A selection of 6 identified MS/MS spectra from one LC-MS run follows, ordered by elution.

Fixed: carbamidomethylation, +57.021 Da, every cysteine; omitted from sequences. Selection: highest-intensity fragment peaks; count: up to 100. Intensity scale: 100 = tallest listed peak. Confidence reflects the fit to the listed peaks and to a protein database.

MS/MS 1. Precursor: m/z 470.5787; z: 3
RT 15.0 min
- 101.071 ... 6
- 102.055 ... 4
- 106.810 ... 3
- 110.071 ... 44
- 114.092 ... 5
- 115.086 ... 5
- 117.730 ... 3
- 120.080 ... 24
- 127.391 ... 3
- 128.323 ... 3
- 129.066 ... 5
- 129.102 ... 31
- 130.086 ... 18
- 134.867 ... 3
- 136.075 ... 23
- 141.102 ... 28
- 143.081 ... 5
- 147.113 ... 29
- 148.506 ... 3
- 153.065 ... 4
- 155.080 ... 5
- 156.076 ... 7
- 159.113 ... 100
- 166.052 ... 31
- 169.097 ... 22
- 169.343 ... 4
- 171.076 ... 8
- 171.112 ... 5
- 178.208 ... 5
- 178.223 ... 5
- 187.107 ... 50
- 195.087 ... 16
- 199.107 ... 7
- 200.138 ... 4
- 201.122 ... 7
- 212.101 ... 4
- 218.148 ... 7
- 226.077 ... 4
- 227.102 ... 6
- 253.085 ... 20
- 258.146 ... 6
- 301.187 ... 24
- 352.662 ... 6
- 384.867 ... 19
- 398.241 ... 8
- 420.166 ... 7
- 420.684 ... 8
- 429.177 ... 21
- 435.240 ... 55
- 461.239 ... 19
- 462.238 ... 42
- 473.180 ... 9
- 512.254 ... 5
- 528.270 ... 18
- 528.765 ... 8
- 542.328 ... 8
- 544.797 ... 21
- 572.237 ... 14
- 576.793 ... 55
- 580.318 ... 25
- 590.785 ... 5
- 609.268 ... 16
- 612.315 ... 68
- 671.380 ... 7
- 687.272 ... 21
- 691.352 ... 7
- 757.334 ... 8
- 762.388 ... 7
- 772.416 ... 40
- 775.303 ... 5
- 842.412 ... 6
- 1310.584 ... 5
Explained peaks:
101.071,imm Q
110.071,imm H
129.102,y1-H2O
130.086,y1-NH3
147.113,y1
159.113,a2
169.097,b2-H2O
171.112,int. VA
187.107,b2
200.138,y2-H2O
201.122,y2-NH3
218.148,y2
258.146,b3
301.187,y3-CH4SO
384.867,y10³⁺
398.241,y4-CH4SO
462.238,y4
528.270,y9²⁺
528.765,y9²⁺ 13C
544.797,y10-CH4SO²⁺
576.793,y10²⁺
580.318,y11-CH4SO²⁺
612.315,y11²⁺
691.352,int. PSQHLQ
Call: SVAPSQHLQPM[Oxidation]AK (firm)

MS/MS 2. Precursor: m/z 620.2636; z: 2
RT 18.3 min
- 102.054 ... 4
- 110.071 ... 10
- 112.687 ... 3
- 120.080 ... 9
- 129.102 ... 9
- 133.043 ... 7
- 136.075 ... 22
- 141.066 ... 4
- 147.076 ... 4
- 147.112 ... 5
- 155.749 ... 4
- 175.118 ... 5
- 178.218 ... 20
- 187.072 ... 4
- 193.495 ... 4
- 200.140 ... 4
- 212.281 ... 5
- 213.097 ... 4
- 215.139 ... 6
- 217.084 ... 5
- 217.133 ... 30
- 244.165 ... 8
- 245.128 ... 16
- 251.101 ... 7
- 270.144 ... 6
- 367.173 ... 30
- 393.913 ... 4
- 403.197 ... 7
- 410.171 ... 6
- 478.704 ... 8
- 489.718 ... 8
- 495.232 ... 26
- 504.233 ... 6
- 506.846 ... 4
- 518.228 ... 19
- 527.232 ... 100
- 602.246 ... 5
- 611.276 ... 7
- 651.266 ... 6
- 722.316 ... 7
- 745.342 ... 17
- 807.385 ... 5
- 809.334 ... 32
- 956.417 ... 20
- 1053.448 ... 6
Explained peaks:
110.071,imm H
120.080,imm F
187.072,b2
213.097,y2
217.133,int. PF-CO
245.128,int. PF
367.173,y4
403.197,int. PFSA
478.704,y9²⁺
495.232,y10-CH4SO²⁺
504.233,y5
518.228,b5
527.232,y10²⁺
611.276,p-H2O²⁺
651.266,y6
722.316,y7
745.342,y8-CH4SO
809.334,y8
956.417,y9
1053.448,y10
Call: ADPFSAM[Oxidation]HPGHG (firm)

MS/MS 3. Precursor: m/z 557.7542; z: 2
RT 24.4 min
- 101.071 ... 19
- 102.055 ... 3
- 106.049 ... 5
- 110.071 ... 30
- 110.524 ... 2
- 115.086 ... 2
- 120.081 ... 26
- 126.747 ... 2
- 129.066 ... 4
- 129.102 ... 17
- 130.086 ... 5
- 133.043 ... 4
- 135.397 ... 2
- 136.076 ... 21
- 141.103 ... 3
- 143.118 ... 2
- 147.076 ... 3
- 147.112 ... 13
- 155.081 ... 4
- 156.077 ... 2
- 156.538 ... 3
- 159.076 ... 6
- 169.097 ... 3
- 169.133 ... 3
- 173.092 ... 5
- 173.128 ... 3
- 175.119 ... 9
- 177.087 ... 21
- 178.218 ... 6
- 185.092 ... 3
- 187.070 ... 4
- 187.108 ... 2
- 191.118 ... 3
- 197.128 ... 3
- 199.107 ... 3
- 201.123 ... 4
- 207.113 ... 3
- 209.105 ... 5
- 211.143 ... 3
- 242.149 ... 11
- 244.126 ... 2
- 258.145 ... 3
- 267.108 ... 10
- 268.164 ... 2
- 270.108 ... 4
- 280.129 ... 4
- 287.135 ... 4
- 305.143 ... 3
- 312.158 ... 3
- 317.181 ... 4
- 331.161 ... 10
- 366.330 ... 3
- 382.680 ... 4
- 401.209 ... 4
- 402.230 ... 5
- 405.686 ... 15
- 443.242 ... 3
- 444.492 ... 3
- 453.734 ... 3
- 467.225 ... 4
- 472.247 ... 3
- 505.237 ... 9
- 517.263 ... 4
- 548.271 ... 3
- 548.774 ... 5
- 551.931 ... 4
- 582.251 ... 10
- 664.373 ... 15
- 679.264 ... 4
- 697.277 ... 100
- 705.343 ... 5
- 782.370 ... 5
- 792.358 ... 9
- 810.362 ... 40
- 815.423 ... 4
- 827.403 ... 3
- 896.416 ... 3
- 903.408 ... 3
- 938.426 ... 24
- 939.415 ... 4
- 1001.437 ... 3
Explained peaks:
101.071,imm Q
102.055,imm E
106.049,y1
110.071,imm H
159.076,y2-H2O
173.128,int. SL-CO
177.087,y2
201.123,int. SL
242.149,int. LQ
267.108,b2
287.135,y3-H2O
305.143,y3
401.209,y4-NH3
405.686,b7²⁺
467.225,b4
505.237,b9²⁺
582.251,b5
679.264,b6-H2O
697.277,b6
782.370,a7
792.358,b7-H2O
810.362,b7
938.426,b8
939.415,b8 13C
Call: HESLDDLQAS (firm)

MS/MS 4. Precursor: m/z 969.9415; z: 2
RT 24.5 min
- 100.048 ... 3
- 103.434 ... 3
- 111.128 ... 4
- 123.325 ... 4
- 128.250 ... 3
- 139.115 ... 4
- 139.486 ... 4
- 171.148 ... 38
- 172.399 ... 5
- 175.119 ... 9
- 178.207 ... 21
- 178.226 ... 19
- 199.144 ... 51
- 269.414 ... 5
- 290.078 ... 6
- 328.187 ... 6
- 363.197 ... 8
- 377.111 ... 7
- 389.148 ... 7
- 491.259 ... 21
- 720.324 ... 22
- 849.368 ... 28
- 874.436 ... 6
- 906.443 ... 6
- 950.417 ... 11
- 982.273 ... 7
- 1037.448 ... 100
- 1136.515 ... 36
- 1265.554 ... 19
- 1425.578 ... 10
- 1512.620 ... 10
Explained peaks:
171.148,a2
175.119,y1
199.144,b2
290.078,int. CE
328.187,int. VLD
363.197,y3
377.111,int. SCE
389.148,int. CEV
491.259,y4
720.324,y6
849.368,y7
950.417,y8
1037.448,y9
1136.515,y10
1265.554,y11
1425.578,y12
1512.620,y13
Call: VVLDSCEVSTENDQSTR (firm)

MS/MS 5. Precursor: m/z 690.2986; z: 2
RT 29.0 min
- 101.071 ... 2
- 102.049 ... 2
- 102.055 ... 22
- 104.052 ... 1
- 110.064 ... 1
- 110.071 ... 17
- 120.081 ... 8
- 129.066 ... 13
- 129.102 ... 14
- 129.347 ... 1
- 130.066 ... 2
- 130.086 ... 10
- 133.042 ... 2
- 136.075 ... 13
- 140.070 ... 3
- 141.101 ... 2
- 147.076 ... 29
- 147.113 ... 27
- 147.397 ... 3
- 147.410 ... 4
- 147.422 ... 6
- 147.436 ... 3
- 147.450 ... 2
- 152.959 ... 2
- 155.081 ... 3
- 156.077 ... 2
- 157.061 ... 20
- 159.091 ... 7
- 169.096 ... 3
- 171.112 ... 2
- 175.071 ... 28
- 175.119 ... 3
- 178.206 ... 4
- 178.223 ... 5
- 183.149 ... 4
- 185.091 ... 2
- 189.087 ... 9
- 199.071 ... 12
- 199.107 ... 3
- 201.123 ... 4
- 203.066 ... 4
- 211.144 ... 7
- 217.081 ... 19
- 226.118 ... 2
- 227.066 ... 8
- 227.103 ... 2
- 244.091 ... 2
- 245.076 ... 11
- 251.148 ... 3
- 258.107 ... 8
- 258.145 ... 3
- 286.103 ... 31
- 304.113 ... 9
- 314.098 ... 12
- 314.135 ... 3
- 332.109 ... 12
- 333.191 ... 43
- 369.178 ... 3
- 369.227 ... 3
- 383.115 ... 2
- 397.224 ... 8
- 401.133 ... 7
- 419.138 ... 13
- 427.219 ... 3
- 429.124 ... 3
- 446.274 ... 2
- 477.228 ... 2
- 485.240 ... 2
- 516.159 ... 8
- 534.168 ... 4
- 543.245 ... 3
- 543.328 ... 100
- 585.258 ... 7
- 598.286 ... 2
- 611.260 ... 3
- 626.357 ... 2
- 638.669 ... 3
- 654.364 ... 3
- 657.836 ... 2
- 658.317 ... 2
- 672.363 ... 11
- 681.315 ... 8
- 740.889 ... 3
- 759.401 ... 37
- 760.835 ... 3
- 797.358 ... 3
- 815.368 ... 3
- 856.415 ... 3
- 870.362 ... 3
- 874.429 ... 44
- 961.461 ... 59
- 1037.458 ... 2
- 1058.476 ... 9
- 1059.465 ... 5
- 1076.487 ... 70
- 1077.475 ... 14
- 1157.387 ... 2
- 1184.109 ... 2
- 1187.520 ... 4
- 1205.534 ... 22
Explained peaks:
102.055,imm E
129.102,y1-H2O
130.086,y1-NH3
147.076,a2
147.113,y1
157.061,b2-H2O
159.091,imm W
175.071,b2
183.149,int. PL-CO
189.087,int. SE-CO
199.071,int. SE-H2O
199.107,int. EP-CO
203.066,int. DS
211.144,int. PL
217.081,int. SE
227.066,int. ED-H2O
227.103,int. EP
245.076,int. ED
286.103,b3-H2O
304.113,b3
314.098,int. SED-H2O
314.135,int. SEP
332.109,int. SED
333.191,y2
397.224,int. PLW
401.133,b4-H2O
419.138,b4
427.219,int. SEPL
446.274,y3
543.328,y4
654.364,y5-H2O
672.363,y5
759.401,y6
856.415,y7-H2O
874.429,y7
961.461,y8
1058.476,y9-H2O
1059.465,y9-NH3
1076.487,y9
1077.475,y9 13C
1187.520,y10-H2O
1205.534,y10
Call: SSEDSDSEPLWK (firm)

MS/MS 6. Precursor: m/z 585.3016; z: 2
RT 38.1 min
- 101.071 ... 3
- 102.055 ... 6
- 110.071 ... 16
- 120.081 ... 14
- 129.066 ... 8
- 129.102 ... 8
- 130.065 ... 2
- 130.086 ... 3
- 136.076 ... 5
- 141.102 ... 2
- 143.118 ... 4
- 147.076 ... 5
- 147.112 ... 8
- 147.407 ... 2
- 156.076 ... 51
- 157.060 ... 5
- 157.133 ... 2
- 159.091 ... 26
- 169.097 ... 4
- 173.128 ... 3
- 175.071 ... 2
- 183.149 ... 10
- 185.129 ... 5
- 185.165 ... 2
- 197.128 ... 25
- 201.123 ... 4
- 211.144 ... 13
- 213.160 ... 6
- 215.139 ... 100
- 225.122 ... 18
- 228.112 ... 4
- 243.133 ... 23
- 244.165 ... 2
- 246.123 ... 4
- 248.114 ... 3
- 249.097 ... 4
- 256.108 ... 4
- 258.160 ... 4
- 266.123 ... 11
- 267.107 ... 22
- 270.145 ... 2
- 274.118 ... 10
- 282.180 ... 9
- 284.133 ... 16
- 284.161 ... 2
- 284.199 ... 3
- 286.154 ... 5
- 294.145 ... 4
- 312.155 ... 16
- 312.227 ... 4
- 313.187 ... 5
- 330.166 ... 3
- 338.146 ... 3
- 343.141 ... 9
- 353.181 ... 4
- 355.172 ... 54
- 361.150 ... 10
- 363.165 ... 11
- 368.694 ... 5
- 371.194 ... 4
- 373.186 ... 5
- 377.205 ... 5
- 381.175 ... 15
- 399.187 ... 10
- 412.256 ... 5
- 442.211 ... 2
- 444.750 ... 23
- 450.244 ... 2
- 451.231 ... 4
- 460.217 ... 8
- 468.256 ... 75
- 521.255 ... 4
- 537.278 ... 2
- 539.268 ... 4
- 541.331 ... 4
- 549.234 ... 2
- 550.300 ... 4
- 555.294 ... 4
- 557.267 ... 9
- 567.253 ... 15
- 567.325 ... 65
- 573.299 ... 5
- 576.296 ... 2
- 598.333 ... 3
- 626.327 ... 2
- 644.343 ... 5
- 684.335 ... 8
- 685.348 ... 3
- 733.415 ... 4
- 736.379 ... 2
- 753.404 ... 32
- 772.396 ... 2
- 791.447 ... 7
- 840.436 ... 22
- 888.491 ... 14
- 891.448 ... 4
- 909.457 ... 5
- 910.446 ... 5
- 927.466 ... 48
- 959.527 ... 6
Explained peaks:
101.071,imm Q
102.055,a1
110.071,imm H
147.076,int. SS-CO
156.076,y1
157.060,int. SS-H2O
157.133,int. LA-CO
159.091,imm W
173.128,int. LS-CO
175.071,int. SS
185.129,int. LA
185.165,int. VL-CO
201.123,int. LS
213.160,int. VL
215.139,a2
225.122,b2-H2O
243.133,b2
246.123,int. SW-CO
256.108,int. SW-H2O
258.160,int. WV-CO
266.123,y2-H2O
267.107,y2-NH3
274.118,int. SW
284.133,y2
284.199,int. VLA
286.154,int. WV
312.155,b3-H2O
313.187,int. LAQ
330.166,b3
338.146,y3-NH3
343.141,int. SSW-H2O
355.172,y3
361.150,int. SSW
368.694,y6-NH3²⁺
373.186,int. SWV
377.205,y6²⁺
399.187,b4-H2O
412.256,int. VLAQ
450.244,y4-H2O
451.231,y4-NH3
460.217,int. SSWV
468.256,y4
550.300,y5-NH3
567.325,y5
576.296,p-H2O²⁺
684.335,b6-H2O
685.348,b6-H2O 13C
736.379,y6-NH3
753.404,y6
840.436,y7
909.457,y8-H2O
910.446,y8-NH3
927.466,y8
Call: ELSSWVLAQH (firm)

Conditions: Synthetic tryptic peptides representing human proteins were made in pools of about 1,000 peptides and measured by LC-MS/MS. Runs differ by peptide pool and by fragmentation method (HCD, CID, ETD, EThCD), to build a spectral library for deep-learning spectrum prediction. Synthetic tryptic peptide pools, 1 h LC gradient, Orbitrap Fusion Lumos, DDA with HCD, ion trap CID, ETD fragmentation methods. The sample: run type: standard; material: synthetic tryptic peptide pool. Tandem mass spectra were obtained by HCD. Origin: chemical peptide synthesis.